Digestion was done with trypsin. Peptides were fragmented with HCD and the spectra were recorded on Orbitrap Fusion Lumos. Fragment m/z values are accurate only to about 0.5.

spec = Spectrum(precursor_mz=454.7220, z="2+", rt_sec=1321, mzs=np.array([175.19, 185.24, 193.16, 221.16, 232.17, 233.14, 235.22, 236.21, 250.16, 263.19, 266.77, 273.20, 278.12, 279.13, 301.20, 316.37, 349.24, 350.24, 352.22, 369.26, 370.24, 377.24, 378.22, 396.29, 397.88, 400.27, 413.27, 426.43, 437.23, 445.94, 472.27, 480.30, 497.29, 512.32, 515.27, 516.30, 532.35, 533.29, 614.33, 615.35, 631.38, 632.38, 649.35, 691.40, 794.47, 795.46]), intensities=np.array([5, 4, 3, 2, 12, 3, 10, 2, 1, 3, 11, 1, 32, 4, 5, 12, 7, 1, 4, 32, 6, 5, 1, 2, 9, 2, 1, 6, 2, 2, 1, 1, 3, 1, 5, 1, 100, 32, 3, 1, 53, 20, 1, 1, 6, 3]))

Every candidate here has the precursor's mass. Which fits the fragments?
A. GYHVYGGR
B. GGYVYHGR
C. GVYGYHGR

B - GGYVYHGR.

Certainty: 99%
Assignments:
| m/z | ion |
|---|---|
| 175.19 | y1 |
| 232.17 | y2 |
| 369.26 | y3 |
| 532.35 | y4 |
| 266.77 | y4(2+) |
| 631.38 | y5 |
| 316.37 | y5(2+) |
| 794.47 | y6 |
| 397.88 | y6(2+) |
| 426.43 | y7(2+) |
| 278.12 | b3 |
| 377.24 | b4 |
| 352.22 | y3-17 |
| 515.27 | y4-17 |
| 614.33 | y5-17 |
| 349.24 | a4 |
| 370.24 | y3 isotope |
| 378.22 | b4 isotope |
| 516.30 | y4-17 isotope |
| 533.29 | y4 isotope |
| 615.35 | y5-17 isotope |
| 632.38 | y5 isotope |
| 795.46 | y6 isotope |